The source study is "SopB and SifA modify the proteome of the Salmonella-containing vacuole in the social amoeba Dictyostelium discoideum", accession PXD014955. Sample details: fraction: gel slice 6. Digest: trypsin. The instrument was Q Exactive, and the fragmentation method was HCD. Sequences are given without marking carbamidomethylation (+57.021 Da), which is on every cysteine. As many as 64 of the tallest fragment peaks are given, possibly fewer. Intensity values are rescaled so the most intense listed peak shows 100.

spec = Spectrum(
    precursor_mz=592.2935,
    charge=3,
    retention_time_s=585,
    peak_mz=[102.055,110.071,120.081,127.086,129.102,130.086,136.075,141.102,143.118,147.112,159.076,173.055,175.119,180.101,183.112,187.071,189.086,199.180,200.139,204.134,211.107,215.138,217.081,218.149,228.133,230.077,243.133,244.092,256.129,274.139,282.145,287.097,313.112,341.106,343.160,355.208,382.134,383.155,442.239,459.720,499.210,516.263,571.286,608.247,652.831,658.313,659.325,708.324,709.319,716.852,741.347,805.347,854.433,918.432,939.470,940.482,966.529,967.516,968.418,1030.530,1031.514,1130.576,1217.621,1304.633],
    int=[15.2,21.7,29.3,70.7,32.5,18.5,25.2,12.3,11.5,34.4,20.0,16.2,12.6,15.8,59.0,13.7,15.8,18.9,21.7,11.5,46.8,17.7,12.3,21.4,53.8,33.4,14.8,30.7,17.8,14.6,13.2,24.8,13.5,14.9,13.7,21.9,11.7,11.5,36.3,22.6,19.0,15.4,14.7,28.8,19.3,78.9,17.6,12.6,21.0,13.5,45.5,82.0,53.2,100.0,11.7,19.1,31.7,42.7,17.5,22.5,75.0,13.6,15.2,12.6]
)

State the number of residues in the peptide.
The peptide has 17 residues.

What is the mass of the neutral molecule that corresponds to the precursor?
M = (m/z − 1.00728) × 3 = 1773.859 Da.

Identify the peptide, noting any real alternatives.
LNDGASSVILM[+15.9949]SESHAK
Match confidence: almost certain

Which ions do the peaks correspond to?
y1 147.112 | y2 218.149 | y3 355.208 | y4 442.239 | y5 571.286 | y6 658.313 | y7 805.347 | y8 918.432 | y8++ 459.720 | y9 1031.514 | y9++ 516.263 | y10 1130.576 | y11 1217.621 | y12++ 652.831 | y14++ 716.852 | b2 228.133 | b3 343.160 | y1-H2O 129.102 | y1-NH3 130.086 | y7-CH4SO 741.347 | y8-CH4SO 854.433 | y9-CH4SO 967.516 | b2-NH3 211.107 | b4-NH3 383.155 | a2 200.139 | internal AS 159.076 | internal DG 173.055 | internal SE-CO 189.086 | internal SE 217.081 | internal ND 230.077 | internal DGA 244.092 | internal SSV-H2O 256.129 | internal SSV 274.139 | internal NDG 287.097 | imm(E) 102.055 | imm(H) 110.071

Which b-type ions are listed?
b2 and b3.

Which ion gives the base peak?
Identity of m/z 918.432: y8 - the last 8 residues (LMSESHAK), charge 1+.